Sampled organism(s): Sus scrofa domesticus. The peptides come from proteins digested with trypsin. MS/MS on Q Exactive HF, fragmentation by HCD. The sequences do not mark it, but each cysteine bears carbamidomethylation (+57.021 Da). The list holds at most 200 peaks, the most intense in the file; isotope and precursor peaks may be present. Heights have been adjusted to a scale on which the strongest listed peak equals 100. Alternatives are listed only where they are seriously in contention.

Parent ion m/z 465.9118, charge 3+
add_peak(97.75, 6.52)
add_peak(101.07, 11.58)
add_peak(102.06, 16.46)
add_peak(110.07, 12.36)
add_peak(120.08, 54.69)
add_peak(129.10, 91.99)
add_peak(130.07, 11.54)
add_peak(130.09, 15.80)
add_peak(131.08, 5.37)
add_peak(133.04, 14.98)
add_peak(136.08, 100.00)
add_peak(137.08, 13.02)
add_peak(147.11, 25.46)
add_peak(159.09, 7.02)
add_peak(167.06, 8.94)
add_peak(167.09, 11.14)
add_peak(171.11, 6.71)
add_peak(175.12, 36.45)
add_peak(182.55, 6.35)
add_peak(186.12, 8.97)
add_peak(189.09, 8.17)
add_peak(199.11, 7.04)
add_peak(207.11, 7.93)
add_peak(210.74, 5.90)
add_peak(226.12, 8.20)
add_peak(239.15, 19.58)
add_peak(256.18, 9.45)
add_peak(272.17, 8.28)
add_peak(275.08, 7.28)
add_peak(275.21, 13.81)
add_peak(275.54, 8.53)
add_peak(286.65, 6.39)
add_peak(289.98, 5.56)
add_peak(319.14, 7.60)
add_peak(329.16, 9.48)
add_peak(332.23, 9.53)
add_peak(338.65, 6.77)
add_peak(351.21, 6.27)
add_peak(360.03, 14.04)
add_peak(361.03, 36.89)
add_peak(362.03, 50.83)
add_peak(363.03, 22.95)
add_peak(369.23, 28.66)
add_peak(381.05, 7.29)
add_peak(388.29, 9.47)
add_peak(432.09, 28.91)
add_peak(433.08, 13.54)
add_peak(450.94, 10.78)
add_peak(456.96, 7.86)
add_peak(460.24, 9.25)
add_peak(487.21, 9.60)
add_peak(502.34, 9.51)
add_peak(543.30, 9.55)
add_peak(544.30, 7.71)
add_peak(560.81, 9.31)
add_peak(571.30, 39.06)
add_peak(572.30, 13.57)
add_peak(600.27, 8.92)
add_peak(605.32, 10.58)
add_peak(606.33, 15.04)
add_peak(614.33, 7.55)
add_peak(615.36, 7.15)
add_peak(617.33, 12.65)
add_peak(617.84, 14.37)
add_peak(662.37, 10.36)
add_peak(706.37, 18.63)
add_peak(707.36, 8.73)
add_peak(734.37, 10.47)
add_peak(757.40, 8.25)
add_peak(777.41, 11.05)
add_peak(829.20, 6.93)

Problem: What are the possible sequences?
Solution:
- VRWEYCNLKK	confident

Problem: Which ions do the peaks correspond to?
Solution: 102.06: imm E | 120.08: b2-NH3(2+) | 129.10: y1-H2O | 130.09: y1-NH3 | 133.04: imm C(cam) | 136.08: imm Y | 137.08: imm Y M+1 | 147.11: y1 | 159.09: imm W | 239.15: b2-NH3 | 256.18: b2 | 275.21: y2 | 388.29: y3 | 460.24: precursor-NH3(3+) | 502.34: y4 | 571.30: b4 | 662.37: y5 | 706.37: a5 | 734.37: b5

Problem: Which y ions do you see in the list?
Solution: y1, y2, y3, y4 and y5.

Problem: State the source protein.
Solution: Plasminogen (PLG, P06867), residues 444 to 453 (not unique: other genes encoding it, 25).

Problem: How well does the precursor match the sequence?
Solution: The m/z should be 465.9116 in theory, so the error is +0.5 ppm.

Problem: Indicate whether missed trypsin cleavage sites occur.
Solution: Yes, 2; the enzyme did not cut after R2 and K9.